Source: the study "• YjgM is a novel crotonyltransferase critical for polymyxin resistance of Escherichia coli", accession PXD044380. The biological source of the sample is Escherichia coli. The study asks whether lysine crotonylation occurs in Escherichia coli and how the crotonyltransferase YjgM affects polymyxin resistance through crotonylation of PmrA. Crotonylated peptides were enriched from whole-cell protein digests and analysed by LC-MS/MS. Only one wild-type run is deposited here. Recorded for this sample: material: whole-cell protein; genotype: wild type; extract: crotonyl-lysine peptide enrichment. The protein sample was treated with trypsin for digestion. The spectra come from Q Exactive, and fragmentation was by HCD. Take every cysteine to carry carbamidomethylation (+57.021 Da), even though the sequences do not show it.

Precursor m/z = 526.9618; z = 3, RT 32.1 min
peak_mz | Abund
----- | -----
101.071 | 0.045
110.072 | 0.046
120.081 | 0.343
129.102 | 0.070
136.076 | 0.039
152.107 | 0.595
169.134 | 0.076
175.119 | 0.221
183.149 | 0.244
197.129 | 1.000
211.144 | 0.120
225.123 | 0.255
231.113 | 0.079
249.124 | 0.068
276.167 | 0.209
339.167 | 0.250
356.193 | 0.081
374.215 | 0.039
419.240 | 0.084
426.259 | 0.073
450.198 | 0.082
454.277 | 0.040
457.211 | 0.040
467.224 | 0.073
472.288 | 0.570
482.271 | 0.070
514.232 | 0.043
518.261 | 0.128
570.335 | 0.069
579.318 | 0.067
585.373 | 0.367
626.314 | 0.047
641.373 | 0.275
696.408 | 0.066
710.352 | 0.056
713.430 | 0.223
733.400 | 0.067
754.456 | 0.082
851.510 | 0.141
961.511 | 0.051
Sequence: PIMDGLTPIAK(+68.03)QAR - 90%
Molecular formula: C70H119N19O20S; Calculated monoisotopic mass: 1577.8599 Da; Explained intensity: 22%; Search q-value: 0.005; Organism: Escherichia coli; Stretches of unproven order: P1-I2, M3-D4, L6-T7, Q12-A13
Fragment matches:
641.37 → y5+
183.15 → a2+
175.12 → y1+
851.51 → y7+
211.14 → b2+
754.46 → y6+
426.26 → y7++
570.34 → y4+
710.35 → b7-H2O+
101.07 → imm(Q)
514.23 → b5+
457.21 → b4+
374.22 → y3+